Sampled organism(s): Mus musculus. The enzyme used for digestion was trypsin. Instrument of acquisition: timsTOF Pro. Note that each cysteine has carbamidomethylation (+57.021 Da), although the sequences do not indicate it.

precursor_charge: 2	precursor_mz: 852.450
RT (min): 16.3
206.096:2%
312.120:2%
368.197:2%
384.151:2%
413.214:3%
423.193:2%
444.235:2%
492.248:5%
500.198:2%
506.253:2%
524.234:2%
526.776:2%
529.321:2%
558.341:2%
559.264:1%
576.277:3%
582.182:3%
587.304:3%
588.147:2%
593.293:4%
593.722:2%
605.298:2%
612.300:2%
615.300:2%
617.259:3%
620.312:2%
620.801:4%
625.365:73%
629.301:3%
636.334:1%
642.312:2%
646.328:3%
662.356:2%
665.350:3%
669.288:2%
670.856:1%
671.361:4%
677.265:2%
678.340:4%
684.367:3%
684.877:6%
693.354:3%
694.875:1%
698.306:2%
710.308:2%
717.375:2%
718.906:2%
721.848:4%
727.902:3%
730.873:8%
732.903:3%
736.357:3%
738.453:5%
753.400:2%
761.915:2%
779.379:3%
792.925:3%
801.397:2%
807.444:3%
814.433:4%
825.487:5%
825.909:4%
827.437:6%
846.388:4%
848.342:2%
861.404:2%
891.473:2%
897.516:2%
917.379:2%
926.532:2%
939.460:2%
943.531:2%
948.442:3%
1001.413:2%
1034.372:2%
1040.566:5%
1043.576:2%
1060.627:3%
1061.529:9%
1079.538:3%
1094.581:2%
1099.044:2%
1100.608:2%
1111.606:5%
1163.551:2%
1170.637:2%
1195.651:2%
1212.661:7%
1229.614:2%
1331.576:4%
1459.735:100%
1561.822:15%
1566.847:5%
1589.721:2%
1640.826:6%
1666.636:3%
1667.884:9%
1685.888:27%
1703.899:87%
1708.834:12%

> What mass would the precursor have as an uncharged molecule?
The m/z less the proton mass (1.00728), all multiplied by 2, is 1702.885 Da.

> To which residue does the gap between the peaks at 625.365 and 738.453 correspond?
gap=113.088; residue=leucine or isoleucine (L/I); residue mass=113.084

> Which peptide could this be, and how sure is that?
YSLQTANTSLPPGQVK, 0.99

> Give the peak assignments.
mz,ion
1703.899,p
625.365,y6
1061.529,b10-H2O
1212.661,y12
1040.566,y10
492.248,b4
825.487,y8
738.453,y7
1111.606,y11
593.293,b5
948.442,b9-H2O
576.277,b5-NH3
1079.538,b10
646.328,b6-H2O
926.532,y9
1195.651,y12-NH3
662.356,y13-NH3++
761.915,y15-H2O++
1094.581,y11-NH3
861.404,b8-H2O
670.856,y13++

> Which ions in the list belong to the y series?
y6, y7, y8, y9, y10, y11, y12 and y13.